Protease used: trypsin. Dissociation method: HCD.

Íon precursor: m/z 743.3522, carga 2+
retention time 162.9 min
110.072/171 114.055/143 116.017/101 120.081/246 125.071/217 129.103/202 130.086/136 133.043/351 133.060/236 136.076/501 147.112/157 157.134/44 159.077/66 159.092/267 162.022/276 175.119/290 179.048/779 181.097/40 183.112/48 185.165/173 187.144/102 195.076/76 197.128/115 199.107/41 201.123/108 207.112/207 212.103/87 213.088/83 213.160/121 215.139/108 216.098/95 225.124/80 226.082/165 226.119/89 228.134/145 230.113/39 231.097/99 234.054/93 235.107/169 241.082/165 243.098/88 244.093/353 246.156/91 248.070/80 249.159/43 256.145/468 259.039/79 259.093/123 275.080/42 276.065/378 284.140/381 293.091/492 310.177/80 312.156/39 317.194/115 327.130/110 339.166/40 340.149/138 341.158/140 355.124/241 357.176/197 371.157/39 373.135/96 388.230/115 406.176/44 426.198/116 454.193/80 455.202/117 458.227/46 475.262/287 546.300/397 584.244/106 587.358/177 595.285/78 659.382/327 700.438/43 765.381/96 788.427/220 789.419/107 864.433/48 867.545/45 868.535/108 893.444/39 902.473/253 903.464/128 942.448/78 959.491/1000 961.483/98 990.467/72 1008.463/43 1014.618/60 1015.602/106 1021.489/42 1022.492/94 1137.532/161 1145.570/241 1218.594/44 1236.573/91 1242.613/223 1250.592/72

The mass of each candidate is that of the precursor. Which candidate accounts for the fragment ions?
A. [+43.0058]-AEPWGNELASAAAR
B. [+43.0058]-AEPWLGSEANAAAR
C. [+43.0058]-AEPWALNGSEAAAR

A.

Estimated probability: 90%
Ions assigned:
m/z 159.092: Imm-W
m/z 175.119: y1
m/z 212.103: internal ASA-H2O
m/z 216.098: a2
m/z 226.082: b2-H2O
m/z 230.113: internal ASA
m/z 244.093: b2
m/z 246.156: y2
m/z 317.194: y3
m/z 339.166: internal NEL-H2O
m/z 357.176: internal NEL
m/z 388.230: y4
m/z 455.202: internal PWGN
m/z 475.262: y5
m/z 546.300: y6
m/z 584.244: b5
m/z 659.382: y7
m/z 788.427: y8
m/z 902.473: y9
m/z 959.491: y10
m/z 1145.570: y11
m/z 1242.613: y12